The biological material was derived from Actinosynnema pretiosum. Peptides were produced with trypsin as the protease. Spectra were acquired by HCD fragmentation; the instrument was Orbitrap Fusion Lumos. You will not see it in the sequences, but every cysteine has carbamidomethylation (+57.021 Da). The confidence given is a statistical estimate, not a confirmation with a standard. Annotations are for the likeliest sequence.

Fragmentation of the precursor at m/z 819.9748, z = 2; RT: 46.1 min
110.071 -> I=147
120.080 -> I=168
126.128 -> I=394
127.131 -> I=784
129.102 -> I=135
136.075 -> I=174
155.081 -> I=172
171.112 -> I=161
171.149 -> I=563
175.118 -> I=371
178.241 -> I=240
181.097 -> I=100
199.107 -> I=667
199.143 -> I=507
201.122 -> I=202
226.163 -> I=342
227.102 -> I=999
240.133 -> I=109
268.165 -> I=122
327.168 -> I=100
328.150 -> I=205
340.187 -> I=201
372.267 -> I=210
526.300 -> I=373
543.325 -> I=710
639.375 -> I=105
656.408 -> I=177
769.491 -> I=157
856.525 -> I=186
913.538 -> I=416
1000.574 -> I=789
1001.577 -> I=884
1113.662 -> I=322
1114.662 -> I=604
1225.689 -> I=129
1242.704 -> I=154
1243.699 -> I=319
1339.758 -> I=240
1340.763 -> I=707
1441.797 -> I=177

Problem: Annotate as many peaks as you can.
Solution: 1001.577 [y10 isotope], 1000.574 [y10], 543.325 [y5], 171.149 [a2], 199.143 [b2], 913.538 [y9], 526.300 [y5-NH3], 175.118 [y1], 1113.662 [y11], 1339.758 [y13], 328.150 [int TPE], 340.187 [int PEL], 856.525 [y8], 656.408 [y6], 769.491 [y7], 1242.704 [y12], 1225.689 [y12-NH3], 268.165 [int LPG], 639.375 [b6]

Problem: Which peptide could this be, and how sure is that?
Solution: VVTPELSGSLLPGITR
Confidence: very strong

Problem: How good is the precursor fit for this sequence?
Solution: Error -0.1 ppm vs. calculated m/z 819.9749.

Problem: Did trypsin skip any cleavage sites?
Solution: Missed cleavages: none.